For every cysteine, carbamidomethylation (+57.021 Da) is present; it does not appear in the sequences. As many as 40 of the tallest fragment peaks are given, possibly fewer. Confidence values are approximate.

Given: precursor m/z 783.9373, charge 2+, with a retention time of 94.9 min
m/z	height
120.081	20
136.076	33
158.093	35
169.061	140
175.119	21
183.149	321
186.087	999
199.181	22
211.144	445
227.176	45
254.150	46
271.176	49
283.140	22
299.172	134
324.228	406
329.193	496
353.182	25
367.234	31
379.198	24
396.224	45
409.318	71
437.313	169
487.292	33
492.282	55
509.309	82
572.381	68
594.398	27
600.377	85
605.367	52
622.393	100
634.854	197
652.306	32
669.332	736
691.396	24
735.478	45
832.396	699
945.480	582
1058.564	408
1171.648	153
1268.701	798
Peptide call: ANIPLLLYPQDGPR
Posterior probability: 99%
Alternatives: none
Calculated monoisotopic mass: 1565.8566 Da
Precursor error: +2.2 ppm
Intensity explained: 96%
Bond coverage: 9 of 13
Protein: Prosaposin (PSAP, P07602)
Organism: Homo sapiens
Order not fixed by the main ion series: A1-N2, P9-D11, G12-P13
Fragment assignments: 136.076 = immonium Y, 158.093 = a2, 169.061 = b2-NH3, 175.119 = y1, 183.149 = internal IP-CO, 186.087 = b2, 199.181 = internal LL-CO, 211.144 = internal IP, 227.176 = internal LL, 271.176 = a3, 299.172 = b3, 324.228 = internal IPL, 329.193 = y3, 379.198 = b4-NH3, 396.224 = b4, 437.313 = internal IPLL, 487.292 = internal LLYP, 492.282 = b5-NH3, 509.309 = b5, 594.398 = a6, 600.377 = internal PLLLY, 605.367 = b6-NH3, 622.393 = b6, 634.854 = y11++, 652.306 = y6-NH3, 669.332 = y6, 691.396 = y12++, 735.478 = b7, 832.396 = y7, 945.480 = y8, 1058.564 = y9, 1171.648 = y10, 1268.701 = y11

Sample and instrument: The sample was taken from Homo sapiens. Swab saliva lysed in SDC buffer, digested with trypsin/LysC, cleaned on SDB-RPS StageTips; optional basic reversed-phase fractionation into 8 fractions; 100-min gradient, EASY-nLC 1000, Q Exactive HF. Acquired with HCD fragmentation.